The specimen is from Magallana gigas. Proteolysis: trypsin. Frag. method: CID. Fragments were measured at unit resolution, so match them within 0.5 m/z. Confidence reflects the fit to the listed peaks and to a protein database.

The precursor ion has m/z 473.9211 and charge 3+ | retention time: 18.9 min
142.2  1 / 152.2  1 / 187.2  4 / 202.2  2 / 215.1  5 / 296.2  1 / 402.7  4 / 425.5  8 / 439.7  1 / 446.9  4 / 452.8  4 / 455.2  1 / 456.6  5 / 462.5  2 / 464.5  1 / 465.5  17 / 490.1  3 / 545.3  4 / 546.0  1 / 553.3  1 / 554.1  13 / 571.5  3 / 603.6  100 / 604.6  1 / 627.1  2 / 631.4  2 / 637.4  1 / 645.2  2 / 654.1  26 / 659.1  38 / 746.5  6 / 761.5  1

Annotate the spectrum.
425.5 y8²⁺, 490.1 y9²⁺, 554.1 y10²⁺, 603.6 y11²⁺, 402.7 y11³⁺, 654.1 y12²⁺, 215.1 b2, 187.2 a2

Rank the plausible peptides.
LTVQEGGM(+15.99)KELAK
Probability: 0.99

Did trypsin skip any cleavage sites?
The peptide has 1, after K9.

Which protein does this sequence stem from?
Phosphate carrier protein, mitochondrial (CGI_10012871, K1QYT5), residues 250 to 262; the same sequence is also encoded elsewhere (other genes: 1).

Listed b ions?
b2.